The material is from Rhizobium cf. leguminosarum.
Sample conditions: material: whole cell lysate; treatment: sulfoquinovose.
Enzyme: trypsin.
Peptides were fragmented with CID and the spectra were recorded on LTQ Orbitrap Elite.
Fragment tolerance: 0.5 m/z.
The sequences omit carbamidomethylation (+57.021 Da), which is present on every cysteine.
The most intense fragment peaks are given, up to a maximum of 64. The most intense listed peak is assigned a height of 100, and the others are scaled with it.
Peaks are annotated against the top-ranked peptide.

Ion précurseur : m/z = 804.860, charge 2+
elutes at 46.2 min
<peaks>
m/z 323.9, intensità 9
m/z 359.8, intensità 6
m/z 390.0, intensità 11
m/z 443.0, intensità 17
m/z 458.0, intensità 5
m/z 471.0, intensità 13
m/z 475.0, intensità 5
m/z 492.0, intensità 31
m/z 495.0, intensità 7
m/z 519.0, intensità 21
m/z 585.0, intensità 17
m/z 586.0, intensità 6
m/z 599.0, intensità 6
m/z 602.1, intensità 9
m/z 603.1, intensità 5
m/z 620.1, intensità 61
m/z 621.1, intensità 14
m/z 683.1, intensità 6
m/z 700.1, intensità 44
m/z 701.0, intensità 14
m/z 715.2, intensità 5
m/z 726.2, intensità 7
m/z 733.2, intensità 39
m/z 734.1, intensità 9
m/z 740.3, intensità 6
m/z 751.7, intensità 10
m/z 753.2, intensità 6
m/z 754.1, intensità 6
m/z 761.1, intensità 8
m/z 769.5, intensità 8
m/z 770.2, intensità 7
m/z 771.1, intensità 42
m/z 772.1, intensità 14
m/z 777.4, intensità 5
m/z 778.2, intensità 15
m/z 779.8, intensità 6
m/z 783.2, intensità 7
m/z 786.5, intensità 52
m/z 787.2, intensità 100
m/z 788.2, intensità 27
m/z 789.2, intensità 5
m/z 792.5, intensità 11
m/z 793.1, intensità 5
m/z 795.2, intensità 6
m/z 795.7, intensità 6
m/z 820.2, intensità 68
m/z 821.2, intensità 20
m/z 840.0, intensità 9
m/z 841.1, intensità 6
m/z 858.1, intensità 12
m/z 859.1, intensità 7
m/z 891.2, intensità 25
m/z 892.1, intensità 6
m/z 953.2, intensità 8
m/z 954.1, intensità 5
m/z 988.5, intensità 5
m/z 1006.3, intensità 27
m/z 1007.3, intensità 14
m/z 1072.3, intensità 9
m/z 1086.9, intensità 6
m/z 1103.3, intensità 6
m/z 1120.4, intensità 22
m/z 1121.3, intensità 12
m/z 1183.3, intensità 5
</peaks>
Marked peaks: 323.9 (b_3-H2O), 390.0 (y_3), 471.0 (b_4-H2O), 519.0 (y_4), 585.0 (b_5-H2O), 602.1 (y_5-H2O), 620.1 (y_5), 621.1 (y_5+i), 700.1 (b_6-H2O), 715.2 (y_6-H2O), 733.2 (y_6), 734.1 (y_6+i), 740.3 (y_13(2+)), 771.1 (b_7-H2O), 789.2 (b_7), 795.7 (parent-H2O(2+)), 820.2 (y_7), 821.2 (y_7+i), 858.1 (b_8-H2O), 891.2 (y_8), 892.1 (y_8+i), 1006.3 (y_9), 1007.3 (y_9+i), 1072.3 (b_10-H2O), 1103.3 (y_10-NH3), 1120.4 (y_10), 1121.3 (y_10+i)
Proposed peptide: EPDFNDASLTENTR (confidence 99%)
Modified residues: none | Calculated monoisotopic mass: 1607.7063 Da | Intensity explained: 54% | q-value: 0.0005 | Protein: Phosphoenolpyruvate carboxykinase (ATP) (pckA, A0A7Y2R1J5) | Measured neutral mass: 1607.705 Da | Stretches of unproven order: P2-F4, N12-R14